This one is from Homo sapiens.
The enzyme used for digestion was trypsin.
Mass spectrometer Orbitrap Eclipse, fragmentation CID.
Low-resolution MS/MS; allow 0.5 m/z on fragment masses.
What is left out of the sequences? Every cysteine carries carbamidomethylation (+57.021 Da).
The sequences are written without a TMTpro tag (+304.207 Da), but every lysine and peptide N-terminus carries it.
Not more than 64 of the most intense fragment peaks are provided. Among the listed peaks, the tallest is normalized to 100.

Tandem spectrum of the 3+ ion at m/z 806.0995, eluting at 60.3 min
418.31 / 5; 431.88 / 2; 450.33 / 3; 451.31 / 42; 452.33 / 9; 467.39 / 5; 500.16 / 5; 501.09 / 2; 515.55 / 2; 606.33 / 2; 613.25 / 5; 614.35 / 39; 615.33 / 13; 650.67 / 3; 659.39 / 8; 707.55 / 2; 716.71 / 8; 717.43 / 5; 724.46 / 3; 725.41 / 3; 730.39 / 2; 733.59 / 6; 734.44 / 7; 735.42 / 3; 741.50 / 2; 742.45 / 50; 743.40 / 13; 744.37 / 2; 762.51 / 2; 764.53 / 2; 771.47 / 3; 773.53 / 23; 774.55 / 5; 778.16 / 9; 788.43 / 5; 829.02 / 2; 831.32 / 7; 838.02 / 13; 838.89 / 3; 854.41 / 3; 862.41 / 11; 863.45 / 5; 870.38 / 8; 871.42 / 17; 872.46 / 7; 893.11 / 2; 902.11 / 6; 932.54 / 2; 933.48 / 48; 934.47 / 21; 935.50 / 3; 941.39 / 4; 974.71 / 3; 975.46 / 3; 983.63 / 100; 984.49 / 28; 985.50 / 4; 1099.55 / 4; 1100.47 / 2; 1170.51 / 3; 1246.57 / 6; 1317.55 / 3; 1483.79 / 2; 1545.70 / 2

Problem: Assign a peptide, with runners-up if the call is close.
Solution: ISTQQAPSEADLEQYK
Match confidence: very strong

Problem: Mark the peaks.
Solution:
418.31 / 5 b1; 431.88 / 2 unknown; 450.33 / 3 unknown; 451.31 / 42 y1; 452.33 / 9 y1 isotope; 467.39 / 5 unknown; 500.16 / 5 unknown; 501.09 / 2 unknown; 515.55 / 2 unknown; 606.33 / 2 b3; 613.25 / 5 unknown; 614.35 / 39 y2; 615.33 / 13 y2 isotope; 650.67 / 3 unknown; 659.39 / 8 b10++; 707.55 / 2 unknown; 716.71 / 8 unknown; 717.43 / 5 unknown; 724.46 / 3 y3-H2O; 725.41 / 3 unknown; 730.39 / 2 unknown; 733.59 / 6 unknown; 734.44 / 7 b4; 735.42 / 3 b4 isotope; 741.50 / 2 unknown; 742.45 / 50 y3 or y10++; 743.40 / 13 unknown; 744.37 / 2 unknown; 762.51 / 2 unknown; 764.53 / 2 unknown; 771.47 / 3 unknown; 773.53 / 23 b12++; 774.55 / 5 unknown; 778.16 / 9 y11++; 788.43 / 5 unknown; 829.02 / 2 unknown; 831.32 / 7 unknown; 838.02 / 13 b13++; 838.89 / 3 unknown; 854.41 / 3 y4-NH3; 862.41 / 11 b5; 863.45 / 5 b5 isotope; 870.38 / 8 unknown; 871.42 / 17 y4; 872.46 / 7 y4 isotope; 893.11 / 2 unknown; 902.11 / 6 unknown; 932.54 / 2 unknown; 933.48 / 48 b6; 934.47 / 21 b6 isotope; 935.50 / 3 unknown; 941.39 / 4 unknown; 974.71 / 3 unknown; 975.46 / 3 unknown; 983.63 / 100 b15++; 984.49 / 28 y5; 985.50 / 4 y5 isotope; 1099.55 / 4 unknown; 1100.47 / 2 unknown; 1170.51 / 3 y7; 1246.57 / 6 b9; 1317.55 / 3 unknown; 1483.79 / 2 y10; 1545.70 / 2 b12

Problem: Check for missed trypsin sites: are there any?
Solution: Zero.

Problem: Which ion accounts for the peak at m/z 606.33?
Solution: The signal at m/z 606.33 corresponds to b3, namely the first 3 residues (IST), charge 1+.